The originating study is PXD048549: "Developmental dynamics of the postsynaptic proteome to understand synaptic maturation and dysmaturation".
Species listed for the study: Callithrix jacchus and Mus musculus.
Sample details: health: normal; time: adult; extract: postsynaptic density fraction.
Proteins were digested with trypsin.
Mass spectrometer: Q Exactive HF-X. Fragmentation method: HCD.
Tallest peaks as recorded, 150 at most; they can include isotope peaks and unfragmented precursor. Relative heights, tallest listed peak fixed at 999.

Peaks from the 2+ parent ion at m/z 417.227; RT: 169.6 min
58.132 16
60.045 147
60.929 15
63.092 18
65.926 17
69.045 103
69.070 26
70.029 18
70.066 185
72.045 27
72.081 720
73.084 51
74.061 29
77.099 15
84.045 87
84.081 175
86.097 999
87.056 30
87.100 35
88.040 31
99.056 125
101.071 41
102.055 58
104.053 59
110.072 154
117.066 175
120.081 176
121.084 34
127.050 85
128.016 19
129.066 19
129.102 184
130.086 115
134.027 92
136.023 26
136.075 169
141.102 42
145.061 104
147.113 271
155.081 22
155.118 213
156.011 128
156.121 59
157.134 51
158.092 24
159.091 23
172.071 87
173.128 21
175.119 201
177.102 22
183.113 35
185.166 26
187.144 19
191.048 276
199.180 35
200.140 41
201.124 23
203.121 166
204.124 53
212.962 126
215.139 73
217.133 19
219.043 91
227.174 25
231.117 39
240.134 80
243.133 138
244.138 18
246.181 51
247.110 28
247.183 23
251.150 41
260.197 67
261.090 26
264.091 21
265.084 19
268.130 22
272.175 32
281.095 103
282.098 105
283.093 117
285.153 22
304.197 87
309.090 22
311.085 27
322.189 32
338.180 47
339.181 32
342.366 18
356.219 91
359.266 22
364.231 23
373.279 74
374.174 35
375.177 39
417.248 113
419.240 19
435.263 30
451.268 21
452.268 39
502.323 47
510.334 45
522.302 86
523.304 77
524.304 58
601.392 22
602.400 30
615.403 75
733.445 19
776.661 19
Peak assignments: 147.113 [y1]; 260.197 [y2]; 373.279 [y3]; 502.323 [y4]; 615.403 [y5]; 219.043 [b2]; 129.102 [y1-H2O]; 130.086 [y1-NH3]; 191.048 [a2]; 356.219 [internal LEL]; 84.045 [E-H2O immonium]; 84.081 [K-NH3 immonium]; 86.097 [L/I immonium]; 102.055 [E immonium]; 87.100 [L/I immonium M+1]
Hits: {"GC(+58.01)LELIK": 0.99}
Intensity explained: 30%; Bonds covered: 5 of 6; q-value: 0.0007; Measured neutral mass: 832.439 Da